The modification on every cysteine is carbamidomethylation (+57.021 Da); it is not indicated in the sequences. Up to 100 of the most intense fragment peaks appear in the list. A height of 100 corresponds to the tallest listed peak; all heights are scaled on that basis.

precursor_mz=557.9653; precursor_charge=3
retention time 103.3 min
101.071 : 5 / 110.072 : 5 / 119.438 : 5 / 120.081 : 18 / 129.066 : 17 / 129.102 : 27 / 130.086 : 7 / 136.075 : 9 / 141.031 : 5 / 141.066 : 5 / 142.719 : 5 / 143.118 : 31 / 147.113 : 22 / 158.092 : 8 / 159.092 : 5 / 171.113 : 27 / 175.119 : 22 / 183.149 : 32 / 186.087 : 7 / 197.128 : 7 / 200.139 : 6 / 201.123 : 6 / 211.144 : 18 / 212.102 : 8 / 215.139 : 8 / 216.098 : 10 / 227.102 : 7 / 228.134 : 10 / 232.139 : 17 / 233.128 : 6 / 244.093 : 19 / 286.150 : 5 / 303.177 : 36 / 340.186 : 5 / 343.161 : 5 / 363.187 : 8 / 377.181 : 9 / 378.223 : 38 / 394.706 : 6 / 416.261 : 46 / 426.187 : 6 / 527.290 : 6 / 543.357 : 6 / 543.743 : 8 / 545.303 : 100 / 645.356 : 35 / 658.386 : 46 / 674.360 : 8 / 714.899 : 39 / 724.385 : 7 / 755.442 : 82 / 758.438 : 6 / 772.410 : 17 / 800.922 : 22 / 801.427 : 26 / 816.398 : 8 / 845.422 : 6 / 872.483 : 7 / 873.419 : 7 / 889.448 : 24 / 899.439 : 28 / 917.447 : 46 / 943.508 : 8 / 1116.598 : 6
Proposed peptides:
- AGDGVRPYTPLELAGR: 0.99
Chemical formula: C73H118N22O23 | Theoretical neutral mass: 1670.8740 Da | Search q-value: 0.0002
Peaks accounted for:
175.119,y1+
232.139,y2+
303.177,y3+
416.261,y4+
545.303,y5+
658.386,y6+
755.442,y7+
378.223,y7++
1116.598,y10+
714.899,y13++
772.410,y14++
800.922,y15++
129.066,b2+
244.093,b3+
816.398,b8+
917.447,b9+
158.092,y1-NH3+
286.150,y3-NH3+
527.290,y5-H2O+
899.439,b9-H2O+
101.071,a2+
216.098,a3+
889.448,a9+
183.149,internal PL-CO
211.144,internal PL
340.186,internal PLE
136.075,imm(Y)
801.427,y15++ isotope

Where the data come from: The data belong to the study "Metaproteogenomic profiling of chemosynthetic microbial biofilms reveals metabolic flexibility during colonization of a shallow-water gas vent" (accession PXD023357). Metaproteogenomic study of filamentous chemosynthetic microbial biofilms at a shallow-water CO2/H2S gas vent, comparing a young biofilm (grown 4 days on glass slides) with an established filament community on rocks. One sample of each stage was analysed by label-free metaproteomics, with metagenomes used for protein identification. Sample conditions: organism: microbial mat metagenome (Epsilon- and Gammaproteobacteria); material: filamentous microbial biofilm; setting: shallow-water marine gas vent, about 3 m depth; extract: total protein, Laemmli buffer and urea, in-gel trypsin digest; method: label-free nanoLC-MS/MS, C18, Q Exactive HF, data-dependent acquisition. The peptides result from digestion with trypsin.